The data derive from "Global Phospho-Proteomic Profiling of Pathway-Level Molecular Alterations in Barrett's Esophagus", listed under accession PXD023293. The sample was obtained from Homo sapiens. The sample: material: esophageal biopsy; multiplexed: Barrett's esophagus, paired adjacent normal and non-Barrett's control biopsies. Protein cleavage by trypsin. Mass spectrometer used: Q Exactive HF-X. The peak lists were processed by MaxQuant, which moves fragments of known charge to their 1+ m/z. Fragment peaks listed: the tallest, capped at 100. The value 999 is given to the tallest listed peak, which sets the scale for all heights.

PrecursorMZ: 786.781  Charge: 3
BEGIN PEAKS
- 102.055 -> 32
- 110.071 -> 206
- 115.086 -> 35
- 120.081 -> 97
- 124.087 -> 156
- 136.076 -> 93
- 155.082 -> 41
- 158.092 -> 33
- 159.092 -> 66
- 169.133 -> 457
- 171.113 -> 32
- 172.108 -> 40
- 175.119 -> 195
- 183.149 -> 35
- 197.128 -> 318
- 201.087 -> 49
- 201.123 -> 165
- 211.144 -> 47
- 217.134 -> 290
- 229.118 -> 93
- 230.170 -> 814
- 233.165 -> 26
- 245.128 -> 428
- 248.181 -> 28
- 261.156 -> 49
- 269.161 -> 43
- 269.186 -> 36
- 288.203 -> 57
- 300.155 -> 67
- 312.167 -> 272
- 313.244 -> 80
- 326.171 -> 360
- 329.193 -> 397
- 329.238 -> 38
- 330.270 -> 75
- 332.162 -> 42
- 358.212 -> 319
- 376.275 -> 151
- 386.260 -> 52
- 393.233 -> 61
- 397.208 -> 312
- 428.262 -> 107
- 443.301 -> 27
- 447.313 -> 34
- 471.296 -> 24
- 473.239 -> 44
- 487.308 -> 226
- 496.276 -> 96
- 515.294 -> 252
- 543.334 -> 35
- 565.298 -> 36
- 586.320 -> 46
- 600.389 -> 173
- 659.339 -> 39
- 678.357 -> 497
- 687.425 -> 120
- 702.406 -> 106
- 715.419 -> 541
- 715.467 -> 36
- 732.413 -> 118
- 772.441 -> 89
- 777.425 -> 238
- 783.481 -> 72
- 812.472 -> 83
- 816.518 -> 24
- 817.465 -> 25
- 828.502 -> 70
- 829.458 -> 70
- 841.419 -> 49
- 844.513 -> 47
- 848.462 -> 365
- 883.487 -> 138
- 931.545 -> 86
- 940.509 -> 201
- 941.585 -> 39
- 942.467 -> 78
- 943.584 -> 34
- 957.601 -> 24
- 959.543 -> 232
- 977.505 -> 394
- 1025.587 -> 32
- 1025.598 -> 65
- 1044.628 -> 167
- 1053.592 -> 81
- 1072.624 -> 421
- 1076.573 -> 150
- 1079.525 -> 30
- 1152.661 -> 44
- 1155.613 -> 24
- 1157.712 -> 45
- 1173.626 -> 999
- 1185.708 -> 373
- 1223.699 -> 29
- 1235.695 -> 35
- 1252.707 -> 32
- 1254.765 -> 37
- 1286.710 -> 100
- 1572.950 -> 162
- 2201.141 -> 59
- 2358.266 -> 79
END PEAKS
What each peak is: 175.119 y1+ | 329.193 y3+ | 428.262 y4+ | 515.294 y5+ | 678.357 y6+ | 777.425 y7+ | 848.462 y8+ | 977.505 y9+ | 1076.573 y10+ | 1173.626 y11+ | 1286.710 y12+ | 229.118 b2+ | 715.419 b4+ | 358.212 b4++ | 812.472 b5+ | 959.543 b6+ | 1072.624 b7+ | 1185.708 b8+ | 158.092 y1-NH3+ | 312.167 y3-NH3+ | 1155.613 y11-H2O+ | 201.123 a2+ | 687.425 a4+ | 931.545 a6+ | 1044.628 a7+ | 1157.712 a8+ | 155.082 internal PG | 169.133 internal PV-CO | 171.113 internal AV | 183.149 internal LP-CO | 197.128 internal PV | 201.087 internal EA | 211.144 internal LP | 217.134 internal PF-CO | 245.128 internal PF | 300.155 internal VEA | 326.171 internal PVE | 397.208 internal PVEA | 471.296 internal PFLL | 487.308 internal EK[TMT6plex] | 496.276 internal PVEAV | 600.389 internal LEK[TMT6plex] | 659.339 internal PVEAVY | 715.467 internal K[TMT6plex]PFL | 102.055 immonium E | 120.081 immonium F | 136.076 immonium Y | 230.170 tag ion
Candidate peptides: {"DLEK[TMT6plex]PFLLPVEAVYSVPGR": 0.99}
Molecular formula: C108[13C]4H177N24[15N]O30; Monoisotopic mass: 2357.3198 Da; Bonds covered: 15 of 18; Protein: Elongation factor Tu, mitochondrial (TUFM, P49411); Residues: 256-274